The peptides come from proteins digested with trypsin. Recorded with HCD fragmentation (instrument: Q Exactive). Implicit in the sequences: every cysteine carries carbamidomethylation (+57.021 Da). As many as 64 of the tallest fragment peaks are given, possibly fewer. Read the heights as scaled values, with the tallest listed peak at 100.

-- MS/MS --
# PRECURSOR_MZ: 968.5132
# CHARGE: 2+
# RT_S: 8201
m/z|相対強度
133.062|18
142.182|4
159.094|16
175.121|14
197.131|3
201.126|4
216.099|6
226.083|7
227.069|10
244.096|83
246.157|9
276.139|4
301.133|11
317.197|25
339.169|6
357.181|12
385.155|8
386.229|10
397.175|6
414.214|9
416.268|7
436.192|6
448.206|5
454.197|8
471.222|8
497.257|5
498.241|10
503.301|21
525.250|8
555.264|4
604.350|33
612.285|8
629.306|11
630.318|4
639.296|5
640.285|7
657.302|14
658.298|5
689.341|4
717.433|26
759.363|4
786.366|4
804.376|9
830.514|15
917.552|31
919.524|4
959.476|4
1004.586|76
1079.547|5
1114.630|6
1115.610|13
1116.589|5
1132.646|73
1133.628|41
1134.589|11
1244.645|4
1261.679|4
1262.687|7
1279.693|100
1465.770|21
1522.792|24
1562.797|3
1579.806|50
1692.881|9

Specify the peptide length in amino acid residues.
Residues: 18.

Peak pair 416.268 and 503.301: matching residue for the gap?
Measured gap 87.033 versus residue mass 87.032: a match to serine (S).

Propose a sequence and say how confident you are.
DQLGGWFQSSLLTSVAAR
Certainty: firm, 99%

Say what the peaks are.
1279.693 [y12+] | 244.096 [b2+] | 1004.586 [y10+] | 1132.646 [y11+] | 1579.806 [y15+] | 604.350 [y6+] | 917.552 [y9+] | 717.433 [y7+] | 317.197 [y3+] | 1522.792 [y14+] | 1465.770 [y13+] | 503.301 [y5+] | 159.094 [Imm-W] | 830.514 [y8+] | 175.121 [y1+] | 657.302 [b6+] | 1115.610 [y11-NH3+] | 357.181 [b3+] | 629.306 [a6+] | 301.133 [internal GGW] | 227.069 [b2-NH3+] | 246.157 [y2+] | 804.376 [b7+] | 1692.881 [y16+] | 471.222 [b5+] | 454.197 [b5-NH3+] | 416.268 [y4+] | 1262.687 [y12-NH3+] | 226.083 [b2-H2O+] | 640.285 [b6-NH3+] | 1114.630 [y11-H2O+] | 397.175 [b4-NH3+] | 339.169 [b3-H2O+] | 216.099 [a2+] | 639.296 [b6-H2O+] | 448.206 [internal GGWF] | 276.139 [internal FQ] | 201.126 [internal SL] | 786.366 [b7-H2O+] | 1261.679 [y12-H2O+] | 1562.797 [y15-NH3+]

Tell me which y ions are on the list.
y1, y2, y3, y4, y5, y6, y7, y8, y9, y10, y11, y12, y13, y14, y15 and y16.

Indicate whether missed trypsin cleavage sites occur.
Missed cleavages: none.

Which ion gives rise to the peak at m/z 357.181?
m/z 357.181 corresponds to b3+, i.e. the first 3 residues (DQL), charge 1+.